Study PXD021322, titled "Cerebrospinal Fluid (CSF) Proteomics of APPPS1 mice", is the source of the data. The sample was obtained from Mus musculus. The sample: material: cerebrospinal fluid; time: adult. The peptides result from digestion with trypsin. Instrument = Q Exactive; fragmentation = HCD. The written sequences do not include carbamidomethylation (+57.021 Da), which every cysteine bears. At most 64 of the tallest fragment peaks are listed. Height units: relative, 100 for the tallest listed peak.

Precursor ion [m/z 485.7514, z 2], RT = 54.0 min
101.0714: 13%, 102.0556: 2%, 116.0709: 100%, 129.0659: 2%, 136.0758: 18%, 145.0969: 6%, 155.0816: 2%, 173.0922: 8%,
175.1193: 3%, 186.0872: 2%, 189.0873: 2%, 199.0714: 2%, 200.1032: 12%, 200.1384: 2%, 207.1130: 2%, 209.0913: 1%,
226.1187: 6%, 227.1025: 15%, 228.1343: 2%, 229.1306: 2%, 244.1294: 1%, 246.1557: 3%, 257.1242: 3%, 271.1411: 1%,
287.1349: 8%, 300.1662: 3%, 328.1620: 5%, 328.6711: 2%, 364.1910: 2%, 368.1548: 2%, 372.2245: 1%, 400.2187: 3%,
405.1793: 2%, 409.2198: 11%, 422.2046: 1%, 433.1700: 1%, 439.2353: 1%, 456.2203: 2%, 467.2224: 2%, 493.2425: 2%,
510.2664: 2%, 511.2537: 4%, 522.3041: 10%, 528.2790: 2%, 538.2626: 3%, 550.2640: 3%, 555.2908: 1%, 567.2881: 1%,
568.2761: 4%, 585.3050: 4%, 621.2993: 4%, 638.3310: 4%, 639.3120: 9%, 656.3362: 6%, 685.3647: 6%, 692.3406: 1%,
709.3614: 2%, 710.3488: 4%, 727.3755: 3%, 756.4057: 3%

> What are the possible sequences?
TANLGAGAAQP, firm, 99%

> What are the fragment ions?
{"immonium Q": 101.07, "y1": 116.07, "int. GA": 129.07, "a2": 145.10, "b2-18": 155.08, "b2": 173.09, "int. AN": 186.09, "int. AQ": 200.10, "int. NL-28": 200.14, "y2-18": 226.12, "y2-17": 227.10, "int. NL": 228.13, "y2": 244.13, "int. GAGA": 257.12, "int. AAQ": 271.14, "b3": 287.13, "int. GAAQ": 328.16, "a4": 372.22, "b4": 400.22, "b5-18": 439.24, "b6-18": 510.27, "b6-17": 511.25, "b6": 528.28, "b7-18": 567.29, "b7-17": 568.28, "b7": 585.31, "b8-18": 638.33, "b8-17": 639.31, "b8": 656.34, "b9-18": 709.36, "b9-17": 710.35, "b9": 727.38}